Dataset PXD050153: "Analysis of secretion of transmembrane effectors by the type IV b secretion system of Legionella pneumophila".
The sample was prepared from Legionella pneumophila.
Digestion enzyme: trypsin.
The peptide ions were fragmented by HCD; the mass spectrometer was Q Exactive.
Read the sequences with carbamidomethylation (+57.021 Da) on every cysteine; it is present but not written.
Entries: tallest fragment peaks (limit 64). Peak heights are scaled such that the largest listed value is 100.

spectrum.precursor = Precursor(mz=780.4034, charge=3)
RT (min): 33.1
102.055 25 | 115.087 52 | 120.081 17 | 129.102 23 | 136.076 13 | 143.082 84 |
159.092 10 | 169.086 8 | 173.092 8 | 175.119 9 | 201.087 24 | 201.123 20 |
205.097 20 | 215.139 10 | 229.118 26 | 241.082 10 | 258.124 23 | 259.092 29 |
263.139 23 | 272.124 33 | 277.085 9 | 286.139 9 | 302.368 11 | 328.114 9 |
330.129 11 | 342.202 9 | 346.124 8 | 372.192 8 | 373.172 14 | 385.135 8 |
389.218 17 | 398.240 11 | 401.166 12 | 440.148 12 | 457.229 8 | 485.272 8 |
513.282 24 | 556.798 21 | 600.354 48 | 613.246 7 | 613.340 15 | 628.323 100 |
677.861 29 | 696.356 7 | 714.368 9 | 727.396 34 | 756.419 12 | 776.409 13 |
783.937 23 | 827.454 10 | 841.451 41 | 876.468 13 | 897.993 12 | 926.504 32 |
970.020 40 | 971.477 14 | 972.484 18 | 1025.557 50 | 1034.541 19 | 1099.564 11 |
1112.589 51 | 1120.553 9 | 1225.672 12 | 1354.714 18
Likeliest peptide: AAEESGLDLVEISPTAKPPVCR
Chance of being right: 0.99
Not ruled out: none
Modifications: only the fixed ones
Precursor mass error: +1.9 ppm
Explained intensity: 72%
Source protein: Translation initiation factor IF-3 (infC, Q5X1H4)
Location: 44-65
Species: Legionella pneumophila
Stretches of unproven order: P14-T15, P18-C21
Peak labels:
y5 628.323
b2 143.082
a2 115.087
y10 1112.589
y9 1025.557
y15²⁺ 841.451
y18²⁺ 970.020
y13²⁺ 727.396
b3 272.124
y17²⁺ 926.504
y12²⁺ 677.861
internal EE 259.092
internal LD 229.118
imm. E 102.055
y9²⁺ 513.282
internal AE 201.087
y14²⁺ 783.937
y10²⁺ 556.798
internal IS 201.123
y19²⁺ 1034.541
y12 1354.714
y11²⁺ 613.340
a4 373.172
y11 1225.672
y6 756.419
b4 401.166
y16²⁺ 897.993
internal PTAK 398.240
internal AEE 330.129
y7 827.454
internal EE-H2O 241.082
internal LDL 342.202
y1 175.119
internal GLD 286.139
internal EES-H2O 328.114
internal DLVE 457.229
internal EES 346.124
internal TA 173.092